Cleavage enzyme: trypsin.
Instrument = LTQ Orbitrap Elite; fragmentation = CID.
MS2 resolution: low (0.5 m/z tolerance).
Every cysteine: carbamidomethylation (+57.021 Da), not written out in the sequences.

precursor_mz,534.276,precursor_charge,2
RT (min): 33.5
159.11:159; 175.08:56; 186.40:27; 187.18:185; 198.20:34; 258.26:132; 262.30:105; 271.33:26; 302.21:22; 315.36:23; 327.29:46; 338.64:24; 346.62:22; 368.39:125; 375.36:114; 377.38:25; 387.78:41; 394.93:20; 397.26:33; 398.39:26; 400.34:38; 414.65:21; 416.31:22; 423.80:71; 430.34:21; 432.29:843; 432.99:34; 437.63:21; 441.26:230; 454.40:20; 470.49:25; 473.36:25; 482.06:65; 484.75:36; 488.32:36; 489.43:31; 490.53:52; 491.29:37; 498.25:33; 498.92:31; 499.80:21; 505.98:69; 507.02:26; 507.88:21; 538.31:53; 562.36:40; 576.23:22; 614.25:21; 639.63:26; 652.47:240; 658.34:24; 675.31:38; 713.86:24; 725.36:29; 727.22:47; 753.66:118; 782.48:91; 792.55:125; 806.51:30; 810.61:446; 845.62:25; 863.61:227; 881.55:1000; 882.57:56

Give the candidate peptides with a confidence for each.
{"SVAGTNYISR": "confident"}

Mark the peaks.
262.30 = y2; 375.36 = y3; 538.31 = y4; 652.47 = y5; 753.66 = y6; 810.61 = y7; 881.55 = y8; 441.26 = y8^2+; 187.18 = b2; 258.26 = b3; 315.36 = b4; 416.31 = b5; 806.51 = b8; 368.39 = y6-H2O^2+; 792.55 = y7-H2O; 863.61 = y8-H2O; 432.29 = y8-H2O^2+; 159.11 = a2; 882.57 = y8 isotope

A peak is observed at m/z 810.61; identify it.
Ion: y7. m/z: 810.61. Corresponds to the last 7 residues (GTNYISR), charge 1+.